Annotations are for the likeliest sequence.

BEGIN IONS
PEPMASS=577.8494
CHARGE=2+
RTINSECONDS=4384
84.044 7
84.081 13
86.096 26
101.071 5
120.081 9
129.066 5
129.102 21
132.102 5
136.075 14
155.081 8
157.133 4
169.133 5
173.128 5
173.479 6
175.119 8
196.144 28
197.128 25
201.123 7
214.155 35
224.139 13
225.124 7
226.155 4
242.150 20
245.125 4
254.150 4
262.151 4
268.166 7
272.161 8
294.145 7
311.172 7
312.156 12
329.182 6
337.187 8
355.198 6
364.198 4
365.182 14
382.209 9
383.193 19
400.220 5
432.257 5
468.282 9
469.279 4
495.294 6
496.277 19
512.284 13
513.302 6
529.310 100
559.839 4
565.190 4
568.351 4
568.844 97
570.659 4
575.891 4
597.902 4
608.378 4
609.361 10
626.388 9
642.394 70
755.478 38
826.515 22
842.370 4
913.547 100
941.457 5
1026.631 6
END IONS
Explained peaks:
- y_1, 175.119
- y_2, 262.151
- y_4, 432.257
- y_5, 529.310
- y_6, 642.394
- y_7, 755.478
- y_8, 826.515
- y_9, 913.547
- y_10, 1026.631
- b_2, 242.150
- b_3, 329.182
- b_4, 400.220
- b_5, 513.302
- b_6, 626.388
- y_2-NH3, 245.125
- y_5-NH3, 512.284
- b_2-H2O, 224.139
- b_2-NH3, 225.124
- b_3-H2O, 311.172
- b_3-NH3, 312.156
- b_4-H2O, 382.209
- b_4-NH3, 383.193
- b_5-H2O, 495.294
- b_5-NH3, 496.277
- b_6-H2O, 608.378
- b_6-NH3, 609.361
- a_1, 101.071
- a_2, 214.155
- precursor-H2O^2, 568.844
- int. PG, 155.081
- int. LS-CO, 173.128
- int. LS, 201.123
- int. LSA-H2O, 254.150
- int. LPG, 268.166
- int. LSA, 272.161
- int. PGLS, 355.198
- Q-NH3 immonium, 84.044
- L/I immonium, 86.096
Putative peptide: QLSAILPGLSR, 0.99
Modifications: none | Molecular formula: C51H91N15O15 | Precursor mass error: +2.0 ppm | Bonds covered: 9 of 10 | Residues whose order the peaks leave open: G8-L9

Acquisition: The sample material stems from Homo sapiens. Recorded for this sample: run type: fraction series; strain: SK-N-MC expressing HLA-A*02:01; material: cells; health: Ewing sarcoma; treatment: interferon gamma; dose: 100 IU/mL; time: 24 h; extract: HLA class I peptides (bb7.2 immunoprecipitation); fraction: 4. These peptides were analyzed without prior protease digestion. For these measurements the instrument was Orbitrap Fusion and fragmentation was done by HCD.